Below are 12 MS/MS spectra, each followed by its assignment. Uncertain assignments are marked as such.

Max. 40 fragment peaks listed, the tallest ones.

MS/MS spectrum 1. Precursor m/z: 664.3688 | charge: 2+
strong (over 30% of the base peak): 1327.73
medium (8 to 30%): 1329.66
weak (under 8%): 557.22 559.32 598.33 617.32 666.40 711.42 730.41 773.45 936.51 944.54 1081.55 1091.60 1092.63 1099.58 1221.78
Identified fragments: y6 617.32 | y7 +L 730.41 | y8 +K[+86.0368] 944.54 | y9 +F 1091.60 | b4 598.33 | b5 +L 711.42 | precursor 1327.73
Putative peptide: HVFK[+86.0368]LGLQDGK
Confidence in the match: 0.40

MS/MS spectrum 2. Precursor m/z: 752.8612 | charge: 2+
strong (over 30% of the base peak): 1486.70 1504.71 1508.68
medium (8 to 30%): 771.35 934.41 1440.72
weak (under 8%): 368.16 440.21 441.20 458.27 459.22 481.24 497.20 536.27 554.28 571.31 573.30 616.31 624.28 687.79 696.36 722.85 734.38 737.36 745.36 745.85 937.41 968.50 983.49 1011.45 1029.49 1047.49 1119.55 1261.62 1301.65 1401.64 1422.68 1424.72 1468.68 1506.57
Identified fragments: y6 624.28 | y7 +F 771.35 | y8 +Y 934.41 | y9 +I 1047.49 | y10 +K[+86.0368] 1261.62 | b4 571.31 | b5 +Y 734.38 | y5-H2O 459.22 | y9-CH4SO 983.49 | y9-H2O 1029.49 | b3-H2O 440.21 | b3-NH3 441.20 | b4-NH3 554.28 | b7-NH3 1011.45 | precursor 1504.71
Putative peptide: QDK[+86.0368]IYFM[+15.9949]AGSSR
Confidence in the match: 0.40

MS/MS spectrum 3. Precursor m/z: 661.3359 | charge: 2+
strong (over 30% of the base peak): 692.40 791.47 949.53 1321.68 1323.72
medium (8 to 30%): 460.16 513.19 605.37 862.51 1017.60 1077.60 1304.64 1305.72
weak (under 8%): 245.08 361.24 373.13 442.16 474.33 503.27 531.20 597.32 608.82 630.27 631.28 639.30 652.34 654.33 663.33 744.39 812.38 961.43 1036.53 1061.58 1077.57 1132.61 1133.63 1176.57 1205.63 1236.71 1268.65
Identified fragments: y2 +K[+86.0368]K 361.24 | y3 +L 474.33 | y4 +M 605.37 | y5 +S 692.40 | y6 +V 791.47 | y7 +A 862.51 | y8 +S 949.53 | y9 +Q 1077.60 | b2 +DE 245.08 | b3 +Q 373.13 | b4 +S 460.16 | b5 +A 531.20 | b6 +V 630.27 | b9 +SML 961.43 | b4-H2O 442.16 | b5-H2O 513.19 | precursor-H2O++ 652.34
Putative peptide: DEQSAVSMLK[+86.0368]K
Confidence in the match: 0.90
Modifications: hydroxyisobutyrylation on K10
Formula: C55H96N14O21S
Source protein: Spectrin beta chain, non-erythrocytic 1 (Sptbn1, Q62261)
Location: 1623-1633
Order not shown by the fragments: D1-E2, K10-K11

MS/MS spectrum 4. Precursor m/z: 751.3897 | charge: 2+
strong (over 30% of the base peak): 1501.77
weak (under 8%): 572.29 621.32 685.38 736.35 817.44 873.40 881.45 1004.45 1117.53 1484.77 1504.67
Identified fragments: y5 621.32 | y6 +D 736.35 | y7 +H 873.40 | y8 +M 1004.45 | y9 +I 1117.53 | b7 881.45 | precursor 1501.77
Putative peptide: GK[+86.0368]IIMHDPFAMR
Confidence in the match: 0.40

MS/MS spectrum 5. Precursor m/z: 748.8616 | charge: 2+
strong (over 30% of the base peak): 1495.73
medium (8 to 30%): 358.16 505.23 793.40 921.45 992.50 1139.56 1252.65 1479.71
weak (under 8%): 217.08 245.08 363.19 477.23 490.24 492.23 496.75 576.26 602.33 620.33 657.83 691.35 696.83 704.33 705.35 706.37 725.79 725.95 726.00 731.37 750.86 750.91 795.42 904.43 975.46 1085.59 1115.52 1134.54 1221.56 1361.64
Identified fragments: y3 +SEK 363.19 | y4 +E 492.23 | y5 +K[+86.0368] 706.37 | y6 +S 793.40 | y7 +Q 921.45 | y8 +A 992.50 | y8++ 496.75 | y9 +F 1139.56 | y10 +I 1252.65 | y11++ +E 691.35 | b2 +DE 245.08 | b3 +I 358.16 | b4 +F 505.23 | b5 +A 576.26 | b6 +Q 704.33 | b9 +SK[+86.0368]E 1134.54 | b10 +S 1221.56 | y7-NH3 904.43 | y8-NH3 975.46 | a2 217.08 | a4 477.23
Putative peptide: DEIFAQSK[+86.0368]ESEK
Confidence in the match: 0.85
Modifications: hydroxyisobutyrylation on K8
Formula: C64H101N15O26
Source protein: Myosin-10 (Myh10, Q61879)
Location: 1669-1680
Order not shown by the fragments: E11-K12

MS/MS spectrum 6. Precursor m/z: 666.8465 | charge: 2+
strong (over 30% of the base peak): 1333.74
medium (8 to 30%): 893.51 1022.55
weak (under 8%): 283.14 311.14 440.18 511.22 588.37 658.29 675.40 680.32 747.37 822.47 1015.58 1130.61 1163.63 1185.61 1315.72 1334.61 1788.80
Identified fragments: y4 588.37 | y5 +S 675.40 | y6 +F 822.47 | y7 +A 893.51 | y8 +E 1022.55 | y9 +Y 1185.61 | b2 +FY 311.14 | b3 +E 440.18 | b4 +A 511.22 | b5 +F 658.29 | a2 283.14
Putative peptide: FYEAFSK[+86.0368]NLK
Confidence in the match: 0.85
Modifications: hydroxyisobutyrylation on K7
Formula: C64H93N13O18
Order not shown by the fragments: K7-K10

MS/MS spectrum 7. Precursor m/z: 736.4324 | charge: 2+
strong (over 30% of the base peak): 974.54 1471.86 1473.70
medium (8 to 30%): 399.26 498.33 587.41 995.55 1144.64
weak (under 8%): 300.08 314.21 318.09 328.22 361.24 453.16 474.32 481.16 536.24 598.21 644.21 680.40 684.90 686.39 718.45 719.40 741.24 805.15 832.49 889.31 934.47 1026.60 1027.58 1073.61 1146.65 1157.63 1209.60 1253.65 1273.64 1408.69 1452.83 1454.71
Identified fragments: y8 974.54 | y9 +V 1073.61 | y10 +A 1144.64 | b2 +IK[+86.0368] 328.22 | b3 +A 399.26 | b4 +V 498.33 | precursor 1471.86
Putative peptide: IK[+86.0368]AVPQLQGYLR
Confidence in the match: 0.30

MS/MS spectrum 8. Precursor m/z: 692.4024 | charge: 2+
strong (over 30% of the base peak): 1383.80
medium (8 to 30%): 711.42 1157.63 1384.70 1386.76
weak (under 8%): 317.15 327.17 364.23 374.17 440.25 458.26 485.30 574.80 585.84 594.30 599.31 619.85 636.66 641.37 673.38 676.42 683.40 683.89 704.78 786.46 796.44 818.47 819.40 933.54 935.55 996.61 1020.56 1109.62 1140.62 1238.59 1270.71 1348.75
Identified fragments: y5 673.38 | y6 +L 786.46 | y7 +F 933.54 | y8 +S 1020.56 | y9 +H 1157.63 | y10 +L 1270.71 | b3 +LLH 364.23 | b6 +SFL 711.42 | b9 +PK[+86.0368]S 1109.62 | y7-H2O++ 458.26 | y9-NH3 1140.62 | precursor-H2O++ 683.40 | precursor-NH3++ 683.89 | precursor 1383.80
Putative peptide: LLHSFLPK[+86.0368]SQK
Confidence in the match: 0.75
Close rivals: LLHSFLPKSQK[+86.0368] (0.10)
The fragments leave the site open.

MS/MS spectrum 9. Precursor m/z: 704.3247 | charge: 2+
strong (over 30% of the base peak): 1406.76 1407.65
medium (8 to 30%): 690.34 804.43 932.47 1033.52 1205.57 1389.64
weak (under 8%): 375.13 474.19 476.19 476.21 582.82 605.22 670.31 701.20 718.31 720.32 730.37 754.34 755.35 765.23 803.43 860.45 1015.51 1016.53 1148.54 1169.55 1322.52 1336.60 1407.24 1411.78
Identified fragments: y4 476.21 | y5 +K[+86.0368] 690.34 | y6 +I 803.43 | y7 +E 932.47 | y8 +T 1033.52 | y9 +D 1148.54 | y10 +G 1205.57 | y11 +M 1336.60 | b4 375.13 | b5 +T 476.19 | b6 +E 605.22 | b7 +I 718.31 | y8-H2O 1015.51 | precursor 1407.65
Putative peptide: AMGDTEIK[+86.0368]DGER
Confidence in the match: 0.90
Modifications: hydroxyisobutyrylation on K8
Formula: C56H94N16O24S
Source protein: Coatomer subunit beta' (Copb2, O55029)
Location: 329-340
Order not shown by the fragments: D9-R12

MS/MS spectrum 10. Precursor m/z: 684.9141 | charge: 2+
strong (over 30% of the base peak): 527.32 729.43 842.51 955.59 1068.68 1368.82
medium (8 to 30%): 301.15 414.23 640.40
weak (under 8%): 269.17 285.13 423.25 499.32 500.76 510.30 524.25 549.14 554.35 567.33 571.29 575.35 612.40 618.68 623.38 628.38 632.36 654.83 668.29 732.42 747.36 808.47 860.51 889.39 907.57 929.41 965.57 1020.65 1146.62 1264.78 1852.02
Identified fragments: y5 575.35 | y6 +G 632.36 | y7 +P 729.43 | y8 +L 842.51 | y9 +I 955.59 | y10 +L 1068.68 | b2 +NK[+58.0055] 301.15 | b3 +L 414.23 | b4 +I 527.32 | b5 +L 640.40 | b8 +PGL 907.57 | b9 +I 1020.65 | b10++ +S 554.35 | b4-NH3 510.30 | b5-NH3 623.38 | precursor 1368.82
Putative peptide: NK[+58.0055]LILPGLISSR
Confidence in the match: 0.75

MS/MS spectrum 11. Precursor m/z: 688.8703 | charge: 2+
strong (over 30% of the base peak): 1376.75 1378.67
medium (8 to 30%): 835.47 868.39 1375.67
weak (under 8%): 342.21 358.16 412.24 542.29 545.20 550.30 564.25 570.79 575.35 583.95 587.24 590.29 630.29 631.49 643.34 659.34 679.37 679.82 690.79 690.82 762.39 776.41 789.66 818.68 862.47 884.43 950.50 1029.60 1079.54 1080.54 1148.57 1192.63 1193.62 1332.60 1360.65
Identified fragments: y4 575.35 | y6 +PY 835.47 | y7 +D 950.50 | y8 +E 1079.54 | y9 +I 1192.63 | b5 542.29 | precursor 1376.75
Putative peptide: IAIEDPYSVK[+86.0368]R
Confidence in the match: 0.40

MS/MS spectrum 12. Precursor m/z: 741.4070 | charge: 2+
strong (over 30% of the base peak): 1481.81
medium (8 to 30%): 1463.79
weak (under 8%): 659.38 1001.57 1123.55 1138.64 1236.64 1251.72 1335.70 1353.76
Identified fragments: y7 1001.57 | y8 +H 1138.64 | y9 +L 1251.72 | b8 1123.55 | b9 +L 1236.64 | b10 +V 1335.70 | precursor 1481.81
Putative peptide: ETLHK[+86.0368]QYHLVK
Confidence in the match: 0.40

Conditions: Organism of origin: Mus musculus. Cleavage enzyme: trypsin. MS/MS acquired on timsTOF Pro. Note that fragments of known charge are reported as if singly charged.